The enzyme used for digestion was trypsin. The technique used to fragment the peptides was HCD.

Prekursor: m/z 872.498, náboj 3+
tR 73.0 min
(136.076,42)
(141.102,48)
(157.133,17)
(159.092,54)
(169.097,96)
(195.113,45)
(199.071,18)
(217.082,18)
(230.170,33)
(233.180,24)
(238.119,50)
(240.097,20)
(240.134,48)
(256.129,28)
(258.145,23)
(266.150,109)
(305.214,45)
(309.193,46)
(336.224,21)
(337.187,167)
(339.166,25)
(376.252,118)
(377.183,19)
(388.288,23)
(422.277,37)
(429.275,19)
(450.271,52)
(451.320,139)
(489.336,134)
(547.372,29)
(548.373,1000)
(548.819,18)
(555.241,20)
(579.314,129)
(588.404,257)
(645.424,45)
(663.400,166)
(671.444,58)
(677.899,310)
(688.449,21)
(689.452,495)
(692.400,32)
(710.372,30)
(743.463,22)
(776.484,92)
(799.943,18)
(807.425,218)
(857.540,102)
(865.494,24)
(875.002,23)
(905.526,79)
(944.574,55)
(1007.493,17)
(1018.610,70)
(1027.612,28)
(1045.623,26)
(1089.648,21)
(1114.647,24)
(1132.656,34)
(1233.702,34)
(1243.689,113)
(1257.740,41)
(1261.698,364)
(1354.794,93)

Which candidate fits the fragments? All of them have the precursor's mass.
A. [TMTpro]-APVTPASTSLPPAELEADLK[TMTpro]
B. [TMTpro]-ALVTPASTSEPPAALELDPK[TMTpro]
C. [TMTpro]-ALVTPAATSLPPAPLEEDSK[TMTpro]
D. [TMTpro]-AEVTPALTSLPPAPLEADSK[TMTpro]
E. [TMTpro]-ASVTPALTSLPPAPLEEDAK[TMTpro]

B fits best.

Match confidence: 99%
Fragment assignments:
451.32 y1+
548.37 y2+
663.40 y3+
776.48 y4+
905.53 y5+
1018.61 y6+
1089.65 y7+
1257.74 y9+
1354.79 y10+
677.90 y10++
376.25 b1+
489.34 b2+
588.40 b3+
689.45 b4+
857.54 b6+
944.57 b7+
1045.62 b8+
1132.66 b9+
1261.70 b10+
671.44 b4-H2O+
1027.61 b8-H2O+
1114.65 b9-H2O+
1243.69 b10-H2O+
1233.70 a10+
141.10 int PA-CO
169.10 int PA
195.11 int PP
199.07 int SE-H2O
217.08 int SE
238.12 int PAS-H2O
240.13 int PAA
256.13 int PAS
266.15 int PPA
337.19 int PPAA
450.27 int PPAAL
579.31 int PPAALE
305.21 whole tag